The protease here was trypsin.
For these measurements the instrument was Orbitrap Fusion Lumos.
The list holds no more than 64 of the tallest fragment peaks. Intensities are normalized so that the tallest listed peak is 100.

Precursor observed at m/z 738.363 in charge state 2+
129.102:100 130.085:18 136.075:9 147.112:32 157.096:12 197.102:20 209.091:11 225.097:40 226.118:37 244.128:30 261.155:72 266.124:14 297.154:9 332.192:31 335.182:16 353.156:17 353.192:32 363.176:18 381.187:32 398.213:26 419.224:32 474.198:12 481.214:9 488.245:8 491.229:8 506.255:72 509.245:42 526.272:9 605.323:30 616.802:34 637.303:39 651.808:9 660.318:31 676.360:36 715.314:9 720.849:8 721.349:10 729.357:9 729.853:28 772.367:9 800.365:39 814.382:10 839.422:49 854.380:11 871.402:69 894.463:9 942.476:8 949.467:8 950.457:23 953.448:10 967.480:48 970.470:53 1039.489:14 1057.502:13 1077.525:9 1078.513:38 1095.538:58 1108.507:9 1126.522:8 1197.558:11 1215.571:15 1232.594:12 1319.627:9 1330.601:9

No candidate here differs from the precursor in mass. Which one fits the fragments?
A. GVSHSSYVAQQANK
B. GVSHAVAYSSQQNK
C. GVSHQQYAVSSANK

Chosen: C (GVSHQQYAVSSANK). The b and y ion matches total 12 for A, 11 for B and 24 for C.

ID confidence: 99%
What each peak is: y1 at 147.112, y2 at 261.155, y3 at 332.192, y4 at 419.224, y5 at 506.255, y6 at 605.323, y7 at 676.360, y8 at 839.422, y9 at 967.480, y10 at 1095.538, y11 at 1232.594, y11^2 at 616.802, y12 at 1319.627, y12^2 at 660.318, b2 at 157.096, b3 at 244.128, b4 at 381.187, b5 at 509.245, b6 at 637.303, b7 at 800.365, b8 at 871.402, b9 at 970.470, b10 at 1057.502, b12 at 1215.571, y1-NH3 at 130.085, y5-H2O at 488.245, y9-H2O at 949.467, y9-NH3 at 950.457, y10-H2O at 1077.525, y10-NH3 at 1078.513, y12-NH3^2 at 651.808, b3-H2O at 226.118, b4-H2O at 363.176, b5-H2O at 491.229, b8-NH3 at 854.380, b9-NH3 at 953.448, b10-H2O at 1039.489, b11-H2O at 1126.522, b12-H2O at 1197.558, a2 at 129.102, a4 at 353.192, a7 at 772.367, a9 at 942.476, precursor-H2O^2 at 729.357, precursor-NH3^2 at 729.853, SH-CO internal at 197.102, SH internal at 225.097, HQ internal at 266.124, SHQ internal at 353.156, SHQQ internal at 481.214, Imm-Y at 136.075